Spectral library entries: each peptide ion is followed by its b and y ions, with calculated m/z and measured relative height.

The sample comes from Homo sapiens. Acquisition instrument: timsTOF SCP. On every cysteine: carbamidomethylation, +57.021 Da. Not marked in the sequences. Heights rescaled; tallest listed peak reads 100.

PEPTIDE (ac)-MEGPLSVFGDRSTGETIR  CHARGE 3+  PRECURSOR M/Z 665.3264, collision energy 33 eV
360.122 33 b3
517.765 57 y9^2+
546.276 57 y10^2+
575.315 24 y5
619.810 64 y11^2+
669.344 68 y12^2+
712.860 43 y13^2+
817.928 54 y15^2+
846.439 52 y16^2+
903.428 38 b8
910.961 100 y17^2+

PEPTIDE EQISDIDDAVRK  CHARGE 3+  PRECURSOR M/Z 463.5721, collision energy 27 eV
258.108 49 b2
303.214 52 y2
371.193 33 b3
402.282 46 y3
408.732 18 y7^2+
466.246 52 y8^2+
473.319 39 y4
509.762 100 y9^2+
566.304 38 y10^2+
573.251 29 b5
588.346 47 y5
621.802 58 b11^2+
686.336 27 b6
703.373 27 y6
816.457 39 y7
931.484 32 y8
1018.516 29 y9

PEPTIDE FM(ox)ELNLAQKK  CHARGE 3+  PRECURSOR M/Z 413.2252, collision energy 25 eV
295.111 84 b2
351.219 100 y6^2+
403.266 89 y3
424.154 51 b3
474.303 43 y4
537.238 50 b4
545.800 27 y9^2+
587.388 75 y5
701.430 67 y6
764.365 49 b6
814.515 45 y7

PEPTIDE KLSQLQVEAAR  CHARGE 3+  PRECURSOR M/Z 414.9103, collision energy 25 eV
246.156 27 y2
317.193 35 y3
329.218 40 b3
446.236 54 y4
457.277 30 b4
545.304 100 y5
570.361 29 b5
673.363 25 y6
698.420 33 b6
797.488 19 b7

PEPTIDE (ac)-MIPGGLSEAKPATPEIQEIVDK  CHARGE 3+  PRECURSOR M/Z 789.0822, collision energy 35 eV
361.208 72 y3
498.238 47 b5
535.790 76 y9^2+
562.294 41 b11^2+
603.335 35 y5
696.863 7 b14^2+
731.393 74 y6
844.477 39 y7
877.962 52 y16^2+
963.015 37 y18^2+
973.520 23 y8
991.526 59 y19^2+
1040.052 100 y20^2+
1070.573 40 y9
1096.594 68 y21^2+

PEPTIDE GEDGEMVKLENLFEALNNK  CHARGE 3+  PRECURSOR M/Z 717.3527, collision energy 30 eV
261.156 15 y2
302.098 57 b3
359.120 57 b4
375.199 49 y3
418.219 58 y7^2+
474.761 76 y8^2+
488.162 95 b5
488.283 54 y4
544.750 79 b10^2+
559.320 45 y5
601.772 60 b11^2+
619.203 24 b6
652.846 32 y11^2+
658.314 6 b12^2+
688.362 58 y6
716.893 82 y12^2+
718.271 52 b7
766.428 48 y13^2+
796.369 100 b14^2+
831.888 32 b15^2+
831.948 86 y14^2+
835.431 84 y7
846.366 57 b8
896.469 51 y15^2+
924.980 58 y16^2+
948.515 32 y8
959.450 5 b9
982.493 56 y17^2+
1062.558 35 y9
1088.493 25 b10
1191.600 38 y10
1202.536 32 b11
1315.620 27 b12
1462.688 15 b13

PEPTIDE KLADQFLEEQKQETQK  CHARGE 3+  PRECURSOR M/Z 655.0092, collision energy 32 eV
376.219 48 y3
408.734 53 b7^2+
428.250 53 b4
445.241 100 y7^2+
505.262 41 y4
509.762 71 y8^2+
633.320 40 y5
703.377 44 b6
704.359 64 y11^2+
761.415 56 y6
768.389 65 y12^2+
816.461 31 b7
844.928 62 b14^2+
861.421 62 y14^2+
889.474 38 y7
917.963 52 y15^2+
945.504 37 b8
1260.643 41 y10

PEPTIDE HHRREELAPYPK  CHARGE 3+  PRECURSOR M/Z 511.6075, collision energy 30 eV
244.166 24 y2
407.229 23 y3
423.210 48 b6^2+
479.752 24 b7^2+
515.271 65 b8^2+
563.797 34 b9^2+
575.319 31 y5
645.329 100 b10^2+
817.445 18 y7

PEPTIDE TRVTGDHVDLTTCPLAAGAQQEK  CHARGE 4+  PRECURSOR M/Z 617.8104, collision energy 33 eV
366.188 80 y7^2+
384.193 78 b7^2+
404.214 83 y3
433.728 71 b8^2+
491.241 82 b9^2+
515.294 25 b5
532.273 46 y4
547.783 100 b10^2+
598.307 81 b11^2+
603.310 63 y5
630.321 24 b6
648.831 96 b12^2+
660.331 48 y6
728.846 98 b13^2+
731.368 76 y7
767.379 25 b7
802.405 44 y8
833.914 51 b15^2+
866.448 39 b8
869.433 42 b16^2+
915.489 52 y9
1012.542 25 y10
1094.559 45 b10
1172.573 28 y11

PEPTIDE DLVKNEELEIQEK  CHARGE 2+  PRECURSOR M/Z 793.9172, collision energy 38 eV
404.214 89 y3
456.282 45 b4
517.298 49 y4
570.325 39 b5
646.341 100 y5
699.367 91 b6
828.410 51 b7
888.467 11 y7
1131.553 33 y9
1259.648 36 y10

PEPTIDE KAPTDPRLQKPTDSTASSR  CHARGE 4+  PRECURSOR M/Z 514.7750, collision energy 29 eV
420.220 40 y4
440.256 75 b8^2+
461.217 65 y9^2+
504.285 39 b9^2+
513.267 58 b5
521.268 52 y5
589.294 40 y11^2+
608.300 52 y6
723.327 43 y7
768.412 46 b14^2+
772.413 100 y14^2+
824.374 40 y8
880.450 65 y16^2+
921.427 35 y9

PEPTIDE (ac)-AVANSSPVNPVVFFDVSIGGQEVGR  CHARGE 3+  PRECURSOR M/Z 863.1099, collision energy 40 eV
284.160 39 b3
485.235 70 b5
702.353 41 y7
902.469 97 y9
1008.531 100 y19^2+

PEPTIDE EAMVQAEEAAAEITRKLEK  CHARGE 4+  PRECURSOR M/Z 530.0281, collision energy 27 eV
276.155 42 y2
332.127 62 b3
431.196 36 b4
444.287 75 y7^2+
508.809 60 y8^2+
517.334 31 y4
544.327 60 y9^2+
559.254 23 b5
579.846 100 y10^2+
615.364 69 y11^2+
630.292 42 b6
679.886 54 y12^2+
744.407 58 y13^2+
759.334 45 b7
774.483 26 y6
779.925 40 y14^2+
887.567 30 y7
888.377 14 b8
1016.610 11 y8

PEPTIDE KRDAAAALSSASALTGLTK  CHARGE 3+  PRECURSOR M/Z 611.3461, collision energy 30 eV
342.693 89 b7^2+
399.235 100 b8^2+
519.314 88 y5
613.342 68 b6
632.398 67 y6
684.379 49 b7
790.467 42 y8
861.504 61 y9